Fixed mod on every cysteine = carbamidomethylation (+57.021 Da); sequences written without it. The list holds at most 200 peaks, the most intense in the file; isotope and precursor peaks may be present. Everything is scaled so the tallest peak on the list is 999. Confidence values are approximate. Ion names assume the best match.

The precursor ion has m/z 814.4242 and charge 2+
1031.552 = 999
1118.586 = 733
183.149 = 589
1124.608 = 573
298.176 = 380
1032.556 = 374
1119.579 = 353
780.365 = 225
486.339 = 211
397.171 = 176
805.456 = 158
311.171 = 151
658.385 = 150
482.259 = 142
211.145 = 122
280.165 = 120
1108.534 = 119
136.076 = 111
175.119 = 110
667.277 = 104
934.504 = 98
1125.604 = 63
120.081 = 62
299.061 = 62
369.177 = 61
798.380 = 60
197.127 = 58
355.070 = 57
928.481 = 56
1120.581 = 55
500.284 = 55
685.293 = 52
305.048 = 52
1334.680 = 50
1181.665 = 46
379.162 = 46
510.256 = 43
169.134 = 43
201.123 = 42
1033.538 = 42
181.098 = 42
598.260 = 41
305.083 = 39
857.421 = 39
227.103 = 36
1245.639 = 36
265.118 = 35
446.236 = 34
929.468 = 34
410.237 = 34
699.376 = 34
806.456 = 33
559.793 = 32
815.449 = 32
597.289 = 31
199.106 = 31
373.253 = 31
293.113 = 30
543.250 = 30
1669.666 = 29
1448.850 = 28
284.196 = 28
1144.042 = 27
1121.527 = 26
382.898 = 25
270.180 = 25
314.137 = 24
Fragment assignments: y1 +R 175.119, y3 +VV 373.253, y4 +L 486.339, y6 +GD 658.385, y7 +F 805.456, y8 +E 934.504, y9 +P 1031.552, y10 +S 1118.586, y10++ 559.793, b4 397.171, b5 +I 510.256, b6 +S 597.289, b4-H2O 379.162, a4 369.177, a5 482.259, internal TP-H2O 181.098, internal PI-CO 183.149, internal TP 199.106, internal IS 201.123, internal PI 211.145, internal PE 227.103, internal PIS-H2O 280.165, internal PIS 298.176, internal SPE 314.137, F immonium 120.081, y7 13C 806.456, y9 13C 1032.556, y10 13C 1119.579, y10 13C2 1120.581
Sequence: [-17.0265]-QSTPISPEFGDLVVR (99%)
Mods: cyclisation to pyroglutamate on the N-terminus; Intensity explained: 67%; Bond coverage: 9 of 14; Source protein: Aspartate-semialdehyde dehydrogenase (SMACR_01246, A0A8S8ZET6); Position in protein: 56-70; Order not fixed by the main ion series: Q1-P4, G10-D11

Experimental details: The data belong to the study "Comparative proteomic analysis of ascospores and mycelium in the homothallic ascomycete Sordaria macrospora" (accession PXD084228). Sample organism: Sordaria macrospora. Sample details: genotype: wild type; medium: SWG medium. Digest: trypsin. The fragmentation method was HCD, and the measurements were made on Q Exactive HF.